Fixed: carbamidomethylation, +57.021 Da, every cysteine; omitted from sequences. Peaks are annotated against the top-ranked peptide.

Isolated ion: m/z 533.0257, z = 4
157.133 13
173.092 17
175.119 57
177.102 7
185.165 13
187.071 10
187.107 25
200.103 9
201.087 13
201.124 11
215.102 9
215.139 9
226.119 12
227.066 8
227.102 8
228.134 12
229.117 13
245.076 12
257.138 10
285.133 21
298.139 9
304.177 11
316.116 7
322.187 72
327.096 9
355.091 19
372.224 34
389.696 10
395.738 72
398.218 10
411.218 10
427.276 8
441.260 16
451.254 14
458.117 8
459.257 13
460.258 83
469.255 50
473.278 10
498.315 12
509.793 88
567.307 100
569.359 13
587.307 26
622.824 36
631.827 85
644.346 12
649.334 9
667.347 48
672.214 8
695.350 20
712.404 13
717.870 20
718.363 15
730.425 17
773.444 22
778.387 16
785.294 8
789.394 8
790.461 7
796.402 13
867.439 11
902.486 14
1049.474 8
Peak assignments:
  157.133 a2
  173.092 int(TA)
  175.119 y1
  187.071 int(EG)
  187.107 int(DV-CO)
  201.087 int(AE)
  201.124 int(VE-CO)
  215.102 int(DV)
  227.066 int(ED-H2O)
  227.102 int(PE)
  229.117 int(VE)
  245.076 int(ED)
  257.138 int(HF-CO)
  285.133 int(HF)
  304.177 b3-H2O
  316.116 int(AED)
  322.187 b3
  389.696 b7-H2O 2+
  395.738 y7 2+
  398.218 int(LHF)
  427.276 y3-NH3
  441.260 a4
  460.258 y8 2+
  469.255 b4
  498.315 y4-NH3
  509.793 y9 2+
  567.307 y10 2+
  622.824 y11-H2O 2+
  631.827 y11 2+
  667.347 y12 2+
  695.350 b6
  717.870 y13 2+
  773.444 y7-NH3
  778.387 b7-H2O
  790.461 y7
  796.402 b7
  867.439 b8
  902.486 y8-NH3
ID: ALHFPETAEDVEGFAALRR (confidence 0.99)
Modifications: none | Formula: C95H145N27O29 | Bonds covered: 10 of 18 | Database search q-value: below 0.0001 | Organism: Ruegeria pomeroyi | Residues whose order the peaks leave open: A1-H3, P5-E6, G13-R18

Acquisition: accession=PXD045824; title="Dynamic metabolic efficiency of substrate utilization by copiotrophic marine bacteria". Species in the dataset: Alteromonas macleodii and Ruegeria pomeroyi DSS-3. Recorded for this sample: strain: DSS-3; material: cells; medium: glucose + acetate. Digestion of the proteins employed trypsin. The instrument was Orbitrap Fusion.